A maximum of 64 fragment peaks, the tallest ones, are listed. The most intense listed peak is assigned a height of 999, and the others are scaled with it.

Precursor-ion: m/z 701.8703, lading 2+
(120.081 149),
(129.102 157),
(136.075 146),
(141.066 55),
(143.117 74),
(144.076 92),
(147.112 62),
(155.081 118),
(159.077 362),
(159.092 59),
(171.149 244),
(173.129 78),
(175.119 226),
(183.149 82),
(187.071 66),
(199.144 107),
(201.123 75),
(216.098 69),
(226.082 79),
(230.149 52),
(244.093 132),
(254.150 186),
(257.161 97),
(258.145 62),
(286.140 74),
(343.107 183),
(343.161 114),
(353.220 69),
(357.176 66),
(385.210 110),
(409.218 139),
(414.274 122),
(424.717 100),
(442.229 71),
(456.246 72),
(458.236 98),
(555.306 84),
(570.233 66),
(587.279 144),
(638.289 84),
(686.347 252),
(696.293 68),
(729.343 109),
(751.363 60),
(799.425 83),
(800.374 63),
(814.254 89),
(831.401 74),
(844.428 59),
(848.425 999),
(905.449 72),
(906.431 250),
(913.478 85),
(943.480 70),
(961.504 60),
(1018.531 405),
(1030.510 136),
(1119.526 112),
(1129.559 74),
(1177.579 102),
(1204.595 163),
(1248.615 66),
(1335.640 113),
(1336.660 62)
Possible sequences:
  VVE[Carbamidomethyl]GLPINDFSR (0.85)
  something else (0.15)
Error: +0.6 ppm; Cleavages seen: 7 of 11; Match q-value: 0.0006; Neutral mass: 1401.726 Da; Order not fixed by the main ion series: P6-I7, N8-D9, F10-S11
Interpreted peaks: 848.43 [y7+], 1018.53 [y9+], 171.15 [a2+], 175.12 [y1+], 1204.60 [y10+], 120.08 [Imm-F], 587.28 [PINDF internal], 409.22 [y3+], 343.16 [VE[Carbamidomethyl]G internal], 385.21 [b3+], 199.14 [b2+], 424.72 [y7++], 638.29 [y5+], 831.40 [y7-NH3+], 456.25 [VE[Carbamidomethyl]GL internal], 442.23 [b4+], 357.18 [E[Carbamidomethyl]GL internal], 961.50 [y8+]

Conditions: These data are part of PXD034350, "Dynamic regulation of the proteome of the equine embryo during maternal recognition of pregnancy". Origin (species): Equus caballus. The sample: material: embryo (conceptus). Peptides were produced with trypsin as the protease. Note that the data were acquired on Q Exactive HF with HCD fragmentation.